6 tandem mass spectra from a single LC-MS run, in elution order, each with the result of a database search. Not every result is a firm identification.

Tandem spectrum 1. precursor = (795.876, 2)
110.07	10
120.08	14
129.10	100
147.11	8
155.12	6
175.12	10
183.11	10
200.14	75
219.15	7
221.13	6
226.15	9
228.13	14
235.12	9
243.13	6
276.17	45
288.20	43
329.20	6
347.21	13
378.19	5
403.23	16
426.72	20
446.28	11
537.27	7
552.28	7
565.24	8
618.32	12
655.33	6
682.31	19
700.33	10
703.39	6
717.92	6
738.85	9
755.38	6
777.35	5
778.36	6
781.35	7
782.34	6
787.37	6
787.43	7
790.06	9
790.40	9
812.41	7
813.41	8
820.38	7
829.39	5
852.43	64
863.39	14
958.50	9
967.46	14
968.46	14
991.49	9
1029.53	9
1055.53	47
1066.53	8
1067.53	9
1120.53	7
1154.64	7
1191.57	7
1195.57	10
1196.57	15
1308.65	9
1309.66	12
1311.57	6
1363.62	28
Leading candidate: NIGDAEKYYNFEK (confidence 99%)
Matched peaks:
110.07	10 = ?
120.08	14 = immonium F
129.10	100 = y1-H2O
147.11	8 = y1
155.12	6 = ?
175.12	10 = ?
183.11	10 = ?
200.14	75 = a2
219.15	7 = ?
221.13	6 = ?
226.15	9 = ?
228.13	14 = b2
235.12	9 = ?
243.13	6 = ?
276.17	45 = ?
288.20	43 = ?
329.20	6 = ?
347.21	13 = ?
378.19	5 = ?
403.23	16 = ?
426.72	20 = ?
446.28	11 = ?
537.27	7 = y4
552.28	7 = ?
565.24	8 = ?
618.32	12 = ?
655.33	6 = ?
682.31	19 = y11++
700.33	10 = y5
703.39	6 = ?
717.92	6 = ?
738.85	9 = y12++
755.38	6 = ?
777.35	5 = ?
778.36	6 = ?
781.35	7 = ?
782.34	6 = ?
787.37	6 = ?
787.43	7 = ?
790.06	9 = ?
790.40	9 = ?
812.41	7 = ?
813.41	8 = ?
820.38	7 = ?
829.39	5 = ?
852.43	64 = ?
863.39	14 = y6
958.50	9 = ?
967.46	14 = ?
968.46	14 = ?
991.49	9 = y7
1029.53	9 = ?
1055.53	47 = ?
1066.53	8 = ?
1067.53	9 = ?
1120.53	7 = y8
1154.64	7 = ?
1191.57	7 = y9
1195.57	10 = ?
1196.57	15 = ?
1308.65	9 = ?
1309.66	12 = ?
1311.57	6 = ?
1363.62	28 = y11
Probably mixed in: AKFVPKGGPDGGDGGDGGSVILEVDPHTNDLR/4 at m/z 794.90, with y1 175.12 | y2 288.20 | b3 347.21 | b4 446.28 | y5 618.32 | y6 755.38 | y7 852.43 | y8 967.46 | y9 1066.53 | y10 1195.57 | y11 1308.65

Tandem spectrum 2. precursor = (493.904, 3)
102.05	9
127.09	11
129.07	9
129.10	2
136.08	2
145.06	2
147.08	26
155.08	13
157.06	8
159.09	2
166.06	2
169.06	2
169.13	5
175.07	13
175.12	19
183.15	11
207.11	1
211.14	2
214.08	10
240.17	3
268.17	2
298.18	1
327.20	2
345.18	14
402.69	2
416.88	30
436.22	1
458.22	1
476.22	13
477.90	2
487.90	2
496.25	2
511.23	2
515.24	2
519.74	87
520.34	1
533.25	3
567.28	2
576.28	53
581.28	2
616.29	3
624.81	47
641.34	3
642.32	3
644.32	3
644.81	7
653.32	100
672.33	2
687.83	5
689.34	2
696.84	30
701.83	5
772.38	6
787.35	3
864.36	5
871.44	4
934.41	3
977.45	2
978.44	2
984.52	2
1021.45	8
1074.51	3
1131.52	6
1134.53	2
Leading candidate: SSGPISFDRGWDR (confidence 99%)
Matched peaks:
102.05	9 = ?
127.09	11 = int. GP-CO
129.07	9 = ?
129.10	2 = ?
136.08	2 = ?
145.06	2 = int. SG
147.08	26 = a2
155.08	13 = int. GP
157.06	8 = b2-H2O
159.09	2 = immonium W
166.06	2 = ?
169.06	2 = ?
169.13	5 = ?
175.07	13 = b2
175.12	19 = y1
183.15	11 = int. PI-CO
207.11	1 = ?
211.14	2 = int. PI
214.08	10 = b3-H2O
240.17	3 = ?
268.17	2 = int. GPI
298.18	1 = int. PIS
327.20	2 = ?
345.18	14 = y5++
402.69	2 = y6++
416.88	30 = y10+++
436.22	1 = ?
458.22	1 = y3-H2O
476.22	13 = y3
477.90	2 = ?
487.90	2 = precursor-H2O+++
496.25	2 = ?
511.23	2 = y8-NH3++
515.24	2 = y4-H2O
519.74	87 = y8++
520.34	1 = ?
533.25	3 = y4
567.28	2 = y9-H2O++
576.28	53 = y9++
581.28	2 = ?
616.29	3 = y10-NH3++
624.81	47 = y10++
641.34	3 = ?
642.32	3 = ?
644.32	3 = y11-H2O++
644.81	7 = y11-NH3++
653.32	100 = y11++
672.33	2 = ?
687.83	5 = y12-H2O++
689.34	2 = y5
696.84	30 = y12++
701.83	5 = ?
772.38	6 = ?
787.35	3 = y6-NH3
864.36	5 = ?
871.44	4 = ?
934.41	3 = y7-NH3
977.45	2 = ?
978.44	2 = ?
984.52	2 = ?
1021.45	8 = y8-NH3
1074.51	3 = ?
1131.52	6 = ?
1134.53	2 = y9-NH3

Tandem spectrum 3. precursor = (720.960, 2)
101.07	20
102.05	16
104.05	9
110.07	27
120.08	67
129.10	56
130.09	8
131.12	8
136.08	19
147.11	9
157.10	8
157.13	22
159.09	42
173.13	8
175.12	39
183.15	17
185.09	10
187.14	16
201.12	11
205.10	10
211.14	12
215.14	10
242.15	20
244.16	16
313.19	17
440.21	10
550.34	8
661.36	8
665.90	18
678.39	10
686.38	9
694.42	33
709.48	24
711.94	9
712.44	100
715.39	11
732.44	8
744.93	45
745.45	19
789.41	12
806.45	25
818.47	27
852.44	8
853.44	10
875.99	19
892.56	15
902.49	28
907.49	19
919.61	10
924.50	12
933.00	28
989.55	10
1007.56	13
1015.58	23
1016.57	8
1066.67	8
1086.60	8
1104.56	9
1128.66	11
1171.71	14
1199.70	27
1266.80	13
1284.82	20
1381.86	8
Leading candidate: RLAGVVLPLFSLR (confidence 99%)
Matched peaks:
101.07	20 = ?
102.05	16 = ?
104.05	9 = ?
110.07	27 = ?
120.08	67 = immonium F
129.10	56 = ?
130.09	8 = ?
131.12	8 = ?
136.08	19 = ?
147.11	9 = ?
157.10	8 = ?
157.13	22 = ?
159.09	42 = ?
173.13	8 = ?
175.12	39 = y1
183.15	17 = ?
185.09	10 = ?
187.14	16 = ?
201.12	11 = ?
205.10	10 = ?
211.14	12 = ?
215.14	10 = ?
242.15	20 = int. LAG
244.16	16 = ?
313.19	17 = ?
440.21	10 = ?
550.34	8 = ?
661.36	8 = ?
665.90	18 = ?
678.39	10 = ?
686.38	9 = ?
694.42	33 = ?
709.48	24 = b7
711.94	9 = precursor-H2O++
712.44	100 = precursor-NH3++
715.39	11 = ?
732.44	8 = y6
744.93	45 = ?
745.45	19 = ?
789.41	12 = ?
806.45	25 = ?
818.47	27 = ?
852.44	8 = ?
853.44	10 = ?
875.99	19 = ?
892.56	15 = ?
902.49	28 = ?
907.49	19 = ?
919.61	10 = b9
924.50	12 = ?
933.00	28 = ?
989.55	10 = ?
1007.56	13 = ?
1015.58	23 = ?
1016.57	8 = ?
1066.67	8 = b10
1086.60	8 = ?
1104.56	9 = ?
1128.66	11 = ?
1171.71	14 = y11
1199.70	27 = ?
1266.80	13 = b12
1284.82	20 = y12
1381.86	8 = ?

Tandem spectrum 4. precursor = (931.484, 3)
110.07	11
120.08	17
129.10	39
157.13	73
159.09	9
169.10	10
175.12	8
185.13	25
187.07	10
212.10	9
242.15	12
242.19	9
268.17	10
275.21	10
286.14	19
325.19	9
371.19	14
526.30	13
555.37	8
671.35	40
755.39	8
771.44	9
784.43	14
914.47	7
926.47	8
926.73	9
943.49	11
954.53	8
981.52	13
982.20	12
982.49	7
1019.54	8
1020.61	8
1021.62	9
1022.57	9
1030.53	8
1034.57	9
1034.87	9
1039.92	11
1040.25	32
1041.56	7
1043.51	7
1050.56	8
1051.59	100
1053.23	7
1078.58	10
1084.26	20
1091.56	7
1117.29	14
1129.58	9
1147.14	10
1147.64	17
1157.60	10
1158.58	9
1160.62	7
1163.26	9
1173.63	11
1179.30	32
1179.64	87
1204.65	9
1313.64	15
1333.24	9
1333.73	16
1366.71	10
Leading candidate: GGWTWGRLENGVLTDVPAVLPAEQAR (confidence 90%)
Matched peaks:
110.07	11 = ?
120.08	17 = ?
129.10	39 = ?
157.13	73 = ?
159.09	9 = immonium W
169.10	10 = ?
175.12	8 = y1
185.13	25 = ?
187.07	10 = ?
212.10	9 = ?
242.15	12 = ?
242.19	9 = ?
268.17	10 = int. VPA
275.21	10 = ?
286.14	19 = ?
325.19	9 = ?
371.19	14 = ?
526.30	13 = y10++
555.37	8 = ?
671.35	40 = y6
755.39	8 = ?
771.44	9 = ?
784.43	14 = y7
914.47	7 = b8
926.47	8 = ?
926.73	9 = ?
943.49	11 = ?
954.53	8 = y9
981.52	13 = ?
982.20	12 = ?
982.49	7 = ?
1019.54	8 = ?
1020.61	8 = ?
1021.62	9 = ?
1022.57	9 = ?
1030.53	8 = ?
1034.57	9 = y10-NH3
1034.87	9 = ?
1039.92	11 = ?
1040.25	32 = ?
1041.56	7 = ?
1043.51	7 = b9
1050.56	8 = ?
1051.59	100 = y10
1053.23	7 = ?
1078.58	10 = ?
1084.26	20 = ?
1091.56	7 = ?
1117.29	14 = ?
1129.58	9 = ?
1147.14	10 = ?
1147.64	17 = ?
1157.60	10 = ?
1158.58	9 = ?
1160.62	7 = ?
1163.26	9 = ?
1173.63	11 = ?
1179.30	32 = ?
1179.64	87 = ?
1204.65	9 = ?
1313.64	15 = b12
1333.24	9 = ?
1333.73	16 = ?
1366.71	10 = ?

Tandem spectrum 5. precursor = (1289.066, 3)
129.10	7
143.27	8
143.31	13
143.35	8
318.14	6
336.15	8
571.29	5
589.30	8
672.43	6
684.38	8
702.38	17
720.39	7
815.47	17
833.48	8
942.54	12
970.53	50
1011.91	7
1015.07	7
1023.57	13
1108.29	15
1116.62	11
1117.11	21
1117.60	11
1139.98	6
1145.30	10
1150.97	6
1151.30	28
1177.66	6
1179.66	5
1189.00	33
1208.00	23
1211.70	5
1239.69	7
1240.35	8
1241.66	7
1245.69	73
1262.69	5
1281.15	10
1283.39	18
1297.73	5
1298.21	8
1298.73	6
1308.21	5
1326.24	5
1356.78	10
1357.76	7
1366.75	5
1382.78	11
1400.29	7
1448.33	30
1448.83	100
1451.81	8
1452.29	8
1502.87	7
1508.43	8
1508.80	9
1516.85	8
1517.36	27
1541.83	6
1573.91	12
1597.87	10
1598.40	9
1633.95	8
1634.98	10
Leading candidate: SFTIGTLLHPSPASPIANKLWPERPIQQLKELGIL (confidence 60%) or another sequence or form (confidence 40%)
Matched peaks:
129.10	7 = ?
143.27	8 = ?
143.31	13 = ?
143.35	8 = ?
318.14	6 = b3-H2O
336.15	8 = b3
571.29	5 = ?
589.30	8 = b6-H2O
672.43	6 = y6
684.38	8 = ?
702.38	17 = b7-H2O
720.39	7 = b7
815.47	17 = b8-H2O
833.48	8 = b8
942.54	12 = a9
970.53	50 = b9
1011.91	7 = ?
1015.07	7 = b20-NH3++
1023.57	13 = b20++
1108.29	15 = ?
1116.62	11 = b21++
1117.11	21 = ?
1117.60	11 = ?
1139.98	6 = ?
1145.30	10 = ?
1150.97	6 = ?
1151.30	28 = ?
1177.66	6 = ?
1179.66	5 = ?
1189.00	33 = ?
1208.00	23 = ?
1211.70	5 = ?
1239.69	7 = ?
1240.35	8 = ?
1241.66	7 = ?
1245.69	73 = ?
1262.69	5 = ?
1281.15	10 = ?
1283.39	18 = precursor-NH3+++
1297.73	5 = ?
1298.21	8 = ?
1298.73	6 = b24-H2O++
1308.21	5 = ?
1326.24	5 = ?
1356.78	10 = ?
1357.76	7 = ?
1366.75	5 = ?
1382.78	11 = ?
1400.29	7 = ?
1448.33	30 = y26++
1448.83	100 = ?
1451.81	8 = ?
1452.29	8 = ?
1502.87	7 = ?
1508.43	8 = ?
1508.80	9 = ?
1516.85	8 = y27++
1517.36	27 = ?
1541.83	6 = ?
1573.91	12 = ?
1597.87	10 = ?
1598.40	9 = ?
1633.95	8 = y14
1634.98	10 = ?

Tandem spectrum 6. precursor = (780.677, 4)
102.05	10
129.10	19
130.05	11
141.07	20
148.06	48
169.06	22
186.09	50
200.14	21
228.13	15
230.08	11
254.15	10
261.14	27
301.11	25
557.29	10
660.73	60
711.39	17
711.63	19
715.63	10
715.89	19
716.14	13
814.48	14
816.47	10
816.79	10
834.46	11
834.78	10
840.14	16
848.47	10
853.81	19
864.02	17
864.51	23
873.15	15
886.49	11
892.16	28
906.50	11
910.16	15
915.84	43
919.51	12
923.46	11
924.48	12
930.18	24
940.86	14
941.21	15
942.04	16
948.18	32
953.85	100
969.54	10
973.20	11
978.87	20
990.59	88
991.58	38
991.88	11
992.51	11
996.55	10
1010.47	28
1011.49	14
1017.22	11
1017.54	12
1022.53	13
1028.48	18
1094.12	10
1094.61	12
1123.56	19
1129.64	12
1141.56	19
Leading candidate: ANDSTLAHLVVAAKTELEKIREQVQNIE (confidence 90%)
Matched peaks:
102.05	10 = immonium E
129.10	19 = ?
130.05	11 = y1-H2O
141.07	20 = ?
148.06	48 = y1
169.06	22 = b2-NH3
186.09	50 = b2
200.14	21 = ?
228.13	15 = ?
230.08	11 = ?
254.15	10 = ?
261.14	27 = y2
301.11	25 = b3
557.29	10 = ?
660.73	60 = ?
711.39	17 = ?
711.63	19 = ?
715.63	10 = ?
715.89	19 = ?
716.14	13 = ?
814.48	14 = ?
816.47	10 = y21+++
816.79	10 = ?
834.46	11 = ?
834.78	10 = ?
840.14	16 = b23+++
848.47	10 = ?
853.81	19 = ?
864.02	17 = ?
864.51	23 = ?
873.15	15 = b24+++
886.49	11 = ?
892.16	28 = ?
906.50	11 = ?
910.16	15 = ?
915.84	43 = b25+++
919.51	12 = ?
923.46	11 = b9
924.48	12 = ?
930.18	24 = ?
940.86	14 = ?
941.21	15 = ?
942.04	16 = ?
948.18	32 = ?
953.85	100 = b26+++
969.54	10 = ?
973.20	11 = ?
978.87	20 = y26+++
990.59	88 = ?
991.58	38 = ?
991.88	11 = ?
992.51	11 = ?
996.55	10 = b19++
1010.47	28 = ?
1011.49	14 = ?
1017.22	11 = ?
1017.54	12 = ?
1022.53	13 = b10
1028.48	18 = ?
1094.12	10 = ?
1094.61	12 = ?
1123.56	19 = ?
1129.64	12 = ?
1141.56	19 = ?

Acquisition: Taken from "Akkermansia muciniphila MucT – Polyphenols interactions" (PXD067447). The sample was taken from Akkermansia muciniphila ATCC BAA-835. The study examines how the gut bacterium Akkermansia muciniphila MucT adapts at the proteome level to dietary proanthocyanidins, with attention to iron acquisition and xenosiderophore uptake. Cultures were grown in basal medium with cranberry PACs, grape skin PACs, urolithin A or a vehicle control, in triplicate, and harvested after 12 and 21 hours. Sample details: strain: MucT (ATCC BAA-835); material: cells; medium: basal medium; treatment: vehicle control; time: 21 h. The digesting enzyme was trypsin. Setup: Orbitrap Exploris 480, HCD.